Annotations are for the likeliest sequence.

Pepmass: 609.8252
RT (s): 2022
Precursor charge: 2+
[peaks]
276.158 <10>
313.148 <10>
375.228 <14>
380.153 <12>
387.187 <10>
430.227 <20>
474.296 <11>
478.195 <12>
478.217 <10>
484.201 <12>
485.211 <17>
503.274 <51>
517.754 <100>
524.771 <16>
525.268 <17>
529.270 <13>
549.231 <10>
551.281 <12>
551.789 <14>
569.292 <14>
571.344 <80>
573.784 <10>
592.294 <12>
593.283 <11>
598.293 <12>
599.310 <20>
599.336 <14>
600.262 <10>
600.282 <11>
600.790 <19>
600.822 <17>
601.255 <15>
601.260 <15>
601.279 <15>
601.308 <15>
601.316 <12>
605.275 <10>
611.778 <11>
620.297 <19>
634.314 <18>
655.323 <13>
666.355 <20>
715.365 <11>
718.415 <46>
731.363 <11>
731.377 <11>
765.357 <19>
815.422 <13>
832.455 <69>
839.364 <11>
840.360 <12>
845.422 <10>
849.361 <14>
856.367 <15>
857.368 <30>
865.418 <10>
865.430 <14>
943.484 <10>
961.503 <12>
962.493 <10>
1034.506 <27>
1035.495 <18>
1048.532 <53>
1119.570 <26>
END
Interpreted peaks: 276.158 = y2; 375.228 = y3; 474.296 = y4; 571.344 = y5; 718.415 = y6; 832.455 = y7; 961.503 = y8; 1048.532 = y9; 524.771 = y9^2; 1119.570 = y10; 387.187 = b4; 943.484 = b9; 815.422 = y7-NH3; 551.281 = y10-H2O^2; 484.201 = b5-NH3; 600.822 = precursor-H2O^2; 601.308 = precursor-NH3^2; 478.195 = int(SENF); 525.268 = y9^2 isotope
Candidate: VASENFPVVEK
Reliability: 0.99
PTMs: none | Formula: C55H87N13O18 | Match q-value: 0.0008 | Precursor neutral mass: 1217.636 Da | Order taken from the database: E10-K11

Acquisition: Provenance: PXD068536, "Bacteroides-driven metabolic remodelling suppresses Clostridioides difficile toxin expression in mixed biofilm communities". The biological source of the sample is Phocaeicola dorei CL02T00C15. The study asks how Bacteroides species change Clostridioides difficile toxin expression in mixed biofilms. Proteomics compares Phocaeicola (Bacteroides) dorei biofilms grown alone with biofilms co-cultured with C. difficile, three biological replicates each. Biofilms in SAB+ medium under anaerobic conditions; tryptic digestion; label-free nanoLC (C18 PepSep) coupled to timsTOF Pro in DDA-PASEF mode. The sample: strain: CL02T00C15; medium: SAB+ broth. Digestion was done with trypsin. Acquired on timsTOF Pro.